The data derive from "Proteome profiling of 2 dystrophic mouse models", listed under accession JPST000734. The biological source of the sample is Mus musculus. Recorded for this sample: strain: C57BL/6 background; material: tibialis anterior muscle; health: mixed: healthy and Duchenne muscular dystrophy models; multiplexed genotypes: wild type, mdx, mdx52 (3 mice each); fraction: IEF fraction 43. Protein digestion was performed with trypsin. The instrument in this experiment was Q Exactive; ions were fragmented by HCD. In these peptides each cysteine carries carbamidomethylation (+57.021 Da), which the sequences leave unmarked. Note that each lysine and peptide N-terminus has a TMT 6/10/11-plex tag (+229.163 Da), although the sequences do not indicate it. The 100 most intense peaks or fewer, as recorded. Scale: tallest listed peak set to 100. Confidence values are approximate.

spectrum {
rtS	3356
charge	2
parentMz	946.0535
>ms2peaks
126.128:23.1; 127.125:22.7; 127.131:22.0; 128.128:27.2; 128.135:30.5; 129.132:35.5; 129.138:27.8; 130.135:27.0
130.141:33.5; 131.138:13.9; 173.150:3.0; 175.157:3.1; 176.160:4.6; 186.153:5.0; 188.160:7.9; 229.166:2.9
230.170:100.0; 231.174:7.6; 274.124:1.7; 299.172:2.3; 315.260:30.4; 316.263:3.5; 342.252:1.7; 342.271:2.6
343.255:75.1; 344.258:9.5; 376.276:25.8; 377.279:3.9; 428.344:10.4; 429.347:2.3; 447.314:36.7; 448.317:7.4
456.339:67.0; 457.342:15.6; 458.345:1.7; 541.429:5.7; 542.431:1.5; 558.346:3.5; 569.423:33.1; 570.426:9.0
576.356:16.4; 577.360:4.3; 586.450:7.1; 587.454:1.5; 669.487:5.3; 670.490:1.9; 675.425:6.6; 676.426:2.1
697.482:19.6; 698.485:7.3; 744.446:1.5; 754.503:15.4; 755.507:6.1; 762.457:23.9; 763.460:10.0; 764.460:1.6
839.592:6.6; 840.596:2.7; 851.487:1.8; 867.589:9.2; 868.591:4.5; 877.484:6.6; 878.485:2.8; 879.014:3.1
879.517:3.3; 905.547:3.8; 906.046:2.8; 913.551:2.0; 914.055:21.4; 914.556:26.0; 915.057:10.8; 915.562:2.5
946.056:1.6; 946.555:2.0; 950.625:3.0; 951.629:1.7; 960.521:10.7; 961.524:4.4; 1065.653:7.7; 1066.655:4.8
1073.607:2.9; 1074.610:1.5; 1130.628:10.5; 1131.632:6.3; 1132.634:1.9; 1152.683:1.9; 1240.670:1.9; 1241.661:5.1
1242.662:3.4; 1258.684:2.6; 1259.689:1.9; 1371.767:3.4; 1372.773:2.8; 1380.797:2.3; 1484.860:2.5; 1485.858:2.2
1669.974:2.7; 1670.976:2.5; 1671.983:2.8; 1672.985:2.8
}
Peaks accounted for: 376.276 [y(1)]; 447.314 [y(2)]; 576.356 [y(3)]; 675.425 [y(4)]; 762.457 [y(5)]; 877.484 [y(6)]; 343.255 [b(1)]; 456.339 [b(2)]; 569.423 [b(3)]; 697.482 [b(4)]; 754.503 [b(5)]; 867.589 [b(6)]; 558.346 [y(3)-H2O]; 744.446 [y(5)-H2O]; 960.521 [y(7)-CH4SO]; 1073.607 [y(8)-CH4SO]; 1130.628 [y(9)-CH4SO]; 1258.684 [y(10)-CH4SO]; 1371.767 [y(11)-CH4SO]; 1484.860 [y(12)-CH4SO]; 950.625 [b(7)-CH4SO]; 1065.653 [b(8)-CH4SO]; 1152.683 [b(9)-CH4SO]; 1380.797 [b(11)-CH4SO]; 315.260 [a(1)]; 428.344 [a(2)]; 541.429 [a(3)]; 669.487 [a(4)]; 839.592 [a(6)]; 914.055 [parent-CH4SO++]; 946.056 [parent++]; 299.172 [int LQG]; 230.170 [intact tag]; 126.128 [reporter ion]; 127.125 [reporter ion]; 127.131 [reporter ion]; 128.128 [reporter ion]; 128.135 [reporter ion]; 129.132 [reporter ion]; 129.138 [reporter ion]; 130.135 [reporter ion]; 130.141 [reporter ion]; 131.138 [reporter ion]; 231.174 [intact tag isotope]; 316.263 [a(1) isotope]; 344.258 [b(1) isotope]; 377.279 [y(1) isotope]; 429.347 [a(2) isotope]; 448.317 [y(2) isotope]; 457.342 [b(2) isotope]; 458.345 [b(2) 2nd isotope]; 542.431 [a(3) isotope]; 570.426 [b(3) isotope]; 577.360 [y(3) isotope]; 670.490 [a(4) isotope]; 676.426 [y(4) isotope]; 698.485 [b(4) isotope]; 755.507 [b(5) isotope]; 763.460 [y(5) isotope]; 764.460 [y(5) 2nd isotope]; 840.596 [a(6) isotope]; 868.591 [b(6) isotope]; 878.485 [y(6) isotope]; 914.556 [parent-CH4SO++ isotope]; 915.057 [parent-CH4SO++ 2nd isotope]; 915.562 [parent-CH4SO++ 3rd isotope]; 946.555 [parent++ isotope]; 951.629 [b(7)-CH4SO isotope]; 961.524 [y(7)-CH4SO isotope]; 1066.655 [b(8)-CH4SO isotope]; 1074.610 [y(8)-CH4SO isotope]; 1131.632 [y(9)-CH4SO isotope]; 1132.634 [y(9)-CH4SO 2nd isotope]; 1259.689 [y(10)-CH4SO isotope]; 1372.773 [y(11)-CH4SO isotope]; 1485.858 [y(12)-CH4SO isotope]
Ranking:
* LLLQGLM(ox)DSVEAK (very high)
Modifications: oxidation on M7
Formula: C78[13C]8H149N17[15N]2O25S
Calculated monoisotopic mass: 1890.0902 Da
Error: +1.2 ppm
Intensity explained: 93%
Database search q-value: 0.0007
Protein match: Proteasome adapter and scaffold protein ECM29 (Ecpas, Q6PDI5)
Location: 875-887
Organism: Mus musculus
Neutral mass: 1890.092 Da
Order not shown by the fragments: none